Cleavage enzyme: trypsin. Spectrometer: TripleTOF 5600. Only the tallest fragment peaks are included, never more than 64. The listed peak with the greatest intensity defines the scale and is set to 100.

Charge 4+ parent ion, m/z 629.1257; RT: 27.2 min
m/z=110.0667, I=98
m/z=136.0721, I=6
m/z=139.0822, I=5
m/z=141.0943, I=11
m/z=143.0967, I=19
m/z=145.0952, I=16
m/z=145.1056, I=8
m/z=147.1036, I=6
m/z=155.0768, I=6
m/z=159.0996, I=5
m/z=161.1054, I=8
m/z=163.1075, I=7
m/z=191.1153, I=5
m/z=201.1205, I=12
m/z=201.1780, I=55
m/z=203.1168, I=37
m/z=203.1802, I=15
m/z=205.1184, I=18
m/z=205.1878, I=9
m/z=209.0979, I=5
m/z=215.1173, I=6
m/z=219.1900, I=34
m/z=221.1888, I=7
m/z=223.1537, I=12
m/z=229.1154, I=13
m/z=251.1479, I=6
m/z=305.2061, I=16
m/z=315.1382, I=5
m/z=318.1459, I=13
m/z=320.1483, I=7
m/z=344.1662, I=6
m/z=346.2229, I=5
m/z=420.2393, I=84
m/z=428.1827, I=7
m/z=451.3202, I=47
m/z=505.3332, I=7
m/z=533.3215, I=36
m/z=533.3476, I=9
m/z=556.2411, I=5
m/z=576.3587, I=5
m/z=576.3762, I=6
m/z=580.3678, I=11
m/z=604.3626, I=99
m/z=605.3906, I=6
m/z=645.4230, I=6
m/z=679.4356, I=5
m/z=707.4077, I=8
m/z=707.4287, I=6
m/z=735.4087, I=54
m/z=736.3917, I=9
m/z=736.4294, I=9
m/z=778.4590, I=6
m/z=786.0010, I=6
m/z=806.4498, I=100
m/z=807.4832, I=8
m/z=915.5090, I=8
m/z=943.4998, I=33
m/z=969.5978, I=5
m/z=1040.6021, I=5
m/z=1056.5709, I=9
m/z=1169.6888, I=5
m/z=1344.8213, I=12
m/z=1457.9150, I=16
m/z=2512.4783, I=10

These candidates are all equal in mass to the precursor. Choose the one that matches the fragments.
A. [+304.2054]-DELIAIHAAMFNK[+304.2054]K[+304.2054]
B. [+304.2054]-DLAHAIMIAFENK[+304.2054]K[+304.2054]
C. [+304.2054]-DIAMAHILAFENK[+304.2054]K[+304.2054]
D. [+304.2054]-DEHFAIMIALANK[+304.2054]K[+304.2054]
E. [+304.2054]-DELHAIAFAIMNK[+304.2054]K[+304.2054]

Candidate C. Matched ions (b and y): 2 for A, 7 for B, 11 for C, 2 for D and 2 for E.

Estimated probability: 99%
Fragment matches: 420.2393 [b1] | 451.3202 [y1] | 505.3332 [a2] | 533.3215 [b2] | 576.3587 [a3] | 604.3626 [b3] | 707.4077 [a4] | 735.4087 [b4] | 786.0010 [y8^2] | 806.4498 [b5] | 915.5090 [a6] | 943.4998 [b6] | 1056.5709 [b7] | 1344.8213 [y6] | 1457.9150 [y7]